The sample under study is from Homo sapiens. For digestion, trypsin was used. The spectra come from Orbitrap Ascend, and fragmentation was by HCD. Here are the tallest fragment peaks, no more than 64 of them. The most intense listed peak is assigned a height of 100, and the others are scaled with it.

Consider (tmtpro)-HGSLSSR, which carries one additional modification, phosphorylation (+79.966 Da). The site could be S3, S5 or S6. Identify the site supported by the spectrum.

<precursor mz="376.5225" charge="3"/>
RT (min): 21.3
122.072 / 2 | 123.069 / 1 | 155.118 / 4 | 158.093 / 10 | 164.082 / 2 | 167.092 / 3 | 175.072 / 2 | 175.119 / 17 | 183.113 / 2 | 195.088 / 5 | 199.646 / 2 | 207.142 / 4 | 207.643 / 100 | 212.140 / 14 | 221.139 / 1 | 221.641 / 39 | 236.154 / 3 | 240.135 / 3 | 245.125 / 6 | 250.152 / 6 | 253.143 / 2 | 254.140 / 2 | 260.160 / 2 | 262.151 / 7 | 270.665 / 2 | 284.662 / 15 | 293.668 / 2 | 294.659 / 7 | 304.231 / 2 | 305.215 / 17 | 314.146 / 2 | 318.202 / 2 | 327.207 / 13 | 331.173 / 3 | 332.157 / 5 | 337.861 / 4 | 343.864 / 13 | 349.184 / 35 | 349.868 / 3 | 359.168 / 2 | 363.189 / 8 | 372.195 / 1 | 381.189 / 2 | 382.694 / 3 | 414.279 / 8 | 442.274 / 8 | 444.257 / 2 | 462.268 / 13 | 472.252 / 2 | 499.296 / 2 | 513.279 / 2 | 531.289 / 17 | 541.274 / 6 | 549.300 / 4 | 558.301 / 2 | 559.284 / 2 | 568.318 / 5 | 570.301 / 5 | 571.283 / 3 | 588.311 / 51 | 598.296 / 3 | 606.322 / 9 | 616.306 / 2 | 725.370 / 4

With the modification on S3 there is a fit to y3 at 349.184 and y4 at 462.268; with it on S5 there is not. On the basis of y2 at 262.151, y3 at 349.184 and y4 at 462.268, the site that fits is S3, not S6. The modification is placed on S3, which gives (tmtpro)-HGS(ph)LSSR.

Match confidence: near certain, 99%
What each peak is: 175.119 y1 | 262.151 y2 | 349.184 y3 | 462.268 y4 | 442.274 b1 | 221.641 b1^2 | 499.296 b2 | 250.152 b2^2 | 158.093 y1-NH3 | 245.125 y2-NH3 | 331.173 y3-H2O | 332.157 y3-NH3 | 444.257 y4-H2O | 531.289 y5-H3PO4 | 588.311 y6-H3PO4 | 294.659 y6-H3PO4^2 | 568.318 b3-H3PO4 | 284.662 b3-H3PO4^2 | 381.189 b4-H2O^2 | 414.279 a1 | 343.864 parent-H3PO4^3 | 175.072 int(SS) | 305.215 tag ion